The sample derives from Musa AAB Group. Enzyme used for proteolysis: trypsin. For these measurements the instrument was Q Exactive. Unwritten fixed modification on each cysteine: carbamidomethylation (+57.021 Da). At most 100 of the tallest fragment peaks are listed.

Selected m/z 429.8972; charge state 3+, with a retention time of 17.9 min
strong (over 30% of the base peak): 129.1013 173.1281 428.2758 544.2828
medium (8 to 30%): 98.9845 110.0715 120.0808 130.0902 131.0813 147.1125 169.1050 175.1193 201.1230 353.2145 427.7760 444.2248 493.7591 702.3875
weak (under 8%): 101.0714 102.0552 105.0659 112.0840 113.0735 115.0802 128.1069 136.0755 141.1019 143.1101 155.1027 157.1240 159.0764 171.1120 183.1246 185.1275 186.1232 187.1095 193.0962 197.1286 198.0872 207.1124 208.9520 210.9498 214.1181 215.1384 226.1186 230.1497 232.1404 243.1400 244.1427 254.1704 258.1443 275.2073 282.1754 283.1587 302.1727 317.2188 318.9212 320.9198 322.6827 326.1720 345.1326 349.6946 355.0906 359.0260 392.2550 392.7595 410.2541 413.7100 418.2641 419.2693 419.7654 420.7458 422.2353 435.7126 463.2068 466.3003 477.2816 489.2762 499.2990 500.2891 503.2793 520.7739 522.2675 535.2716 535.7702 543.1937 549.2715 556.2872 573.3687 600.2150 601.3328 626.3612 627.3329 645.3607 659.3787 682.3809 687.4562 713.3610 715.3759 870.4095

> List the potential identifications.
SITVNEAQNRR
How sure: 0.99
Could also be: none in contention

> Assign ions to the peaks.
101.0714: immonium Q; 102.0552: immonium E; 173.1281: a2; 175.1193: y1; 201.1230: b2; 302.1727: b3; 322.6827: y5++; 435.7126: y7-NH3++; 444.2248: y7++; 493.7591: y8++; 535.7702: y9-NH3++; 544.2828: y9++; 627.3329: y5-NH3; 870.4095: y7-NH3

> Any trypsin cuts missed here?
1, on the C-terminal side of R10.

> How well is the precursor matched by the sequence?
Using the theoretical m/z of 429.8970, one obtains an error of +0.5 ppm.

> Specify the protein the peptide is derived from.
(wild Malaysian banana) hypothetical protein (GSMUA_26090.1, A0A804K0X7, Musa acuminata), residues 78 to 88; it is shared, with other genes numbering 2.

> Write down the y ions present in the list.
y1, y5, y7, y8 and y9.